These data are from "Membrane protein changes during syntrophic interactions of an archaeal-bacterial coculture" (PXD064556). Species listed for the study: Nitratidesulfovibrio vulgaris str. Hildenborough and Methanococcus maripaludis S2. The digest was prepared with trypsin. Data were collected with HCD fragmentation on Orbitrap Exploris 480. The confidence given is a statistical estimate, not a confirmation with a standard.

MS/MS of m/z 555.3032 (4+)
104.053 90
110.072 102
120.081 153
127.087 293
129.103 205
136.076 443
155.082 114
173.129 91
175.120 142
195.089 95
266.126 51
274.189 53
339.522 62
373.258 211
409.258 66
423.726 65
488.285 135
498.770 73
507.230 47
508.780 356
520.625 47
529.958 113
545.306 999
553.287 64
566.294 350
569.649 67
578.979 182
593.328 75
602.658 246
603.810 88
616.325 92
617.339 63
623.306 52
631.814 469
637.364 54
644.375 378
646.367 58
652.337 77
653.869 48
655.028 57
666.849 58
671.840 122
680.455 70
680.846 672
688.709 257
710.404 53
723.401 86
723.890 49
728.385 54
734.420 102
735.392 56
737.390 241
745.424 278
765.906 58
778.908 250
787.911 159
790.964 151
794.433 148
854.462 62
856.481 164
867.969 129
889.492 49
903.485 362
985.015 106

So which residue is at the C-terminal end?
Arginine (R).

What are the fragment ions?
ion	m/z
imm(M)	104.05
imm(H)	110.07
a2	127.09
b2	155.08
y1	175.12
internal GH	195.09
y2	274.19
y3	373.26
y4	488.29
b6	507.23
y5	545.31
b13^2	616.33
y6	644.38
y19^3	655.03
b14-H2O^2	671.84
b14^2	680.85
y20^3	688.71
y14^2	734.42
b15^2	737.39
y7	745.42
b16-H2O^2	778.91
b16^2	787.91
y15^2	790.96
y16^2	856.48

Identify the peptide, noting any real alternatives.
GPTGGHMLGRPAVEITVGDVVR
Assignment confidence: 0.99

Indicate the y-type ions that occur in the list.
y1, y2, y3, y4, y5, y6, y7, y14, y15, y16, y19 and y20.

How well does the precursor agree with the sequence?
A theoretical m/z of 555.2995 puts the error at +6.7 ppm.

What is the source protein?
Transcriptional regulator, rrf2 protein, putative (DVU_0269, Q72FE5, Nitratidesulfovibrio vulgaris), residues 60 to 81.

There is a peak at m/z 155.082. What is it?
m/z 155.082 represents b2, namely the first 2 residues (GP), charge 1+.